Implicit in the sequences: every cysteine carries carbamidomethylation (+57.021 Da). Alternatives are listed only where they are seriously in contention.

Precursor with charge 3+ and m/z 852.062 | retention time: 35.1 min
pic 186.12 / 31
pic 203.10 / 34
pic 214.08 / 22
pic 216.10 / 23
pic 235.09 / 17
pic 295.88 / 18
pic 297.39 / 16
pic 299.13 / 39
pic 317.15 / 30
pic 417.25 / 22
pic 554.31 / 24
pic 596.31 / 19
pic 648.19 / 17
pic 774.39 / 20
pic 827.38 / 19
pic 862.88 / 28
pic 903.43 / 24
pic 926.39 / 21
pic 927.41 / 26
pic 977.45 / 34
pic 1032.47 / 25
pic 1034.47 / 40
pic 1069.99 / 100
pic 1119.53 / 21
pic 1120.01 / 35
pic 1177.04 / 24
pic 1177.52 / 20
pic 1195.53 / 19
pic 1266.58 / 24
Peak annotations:
| m/z | ion |
|---|---|
| 203.10 | b2+ |
| 216.10 | internal-TN |
| 299.13 | b3-H2O+ |
| 317.15 | b3+ |
| 417.25 | y4+ |
| 554.31 | y5+ |
| 774.39 | y7+ |
| 827.38 | y15++ |
| 862.88 | y16++ |
| 903.43 | y8+ |
| 927.41 | y17++ |
| 1032.47 | y9+ |
| 1034.47 | y19++ |
| 1069.99 | y20++ |
| 1119.53 | y21++ |
| 1177.52 | y10-H2O+ |
| 1195.53 | y10+ |
| 1266.58 | y11+ |
Top hit: TTNVADVEASGDKAYEEGYHQAAK
How sure: high, 99%
Modifications: none | Molecular formula: C108H164N30O42 | Calculated monoisotopic mass: 2553.1619 Da | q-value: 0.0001 | Observed mass: 2553.164 Da

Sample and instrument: Taxonomy: Aspergillus brasiliensis CBS 101740. Sample details: strain: CBS 101740; material: conidia; treatment: untreated control; dose: 0 J/cm2. Digestion of the proteins employed trypsin. For these measurements the instrument was Q Exactive HF.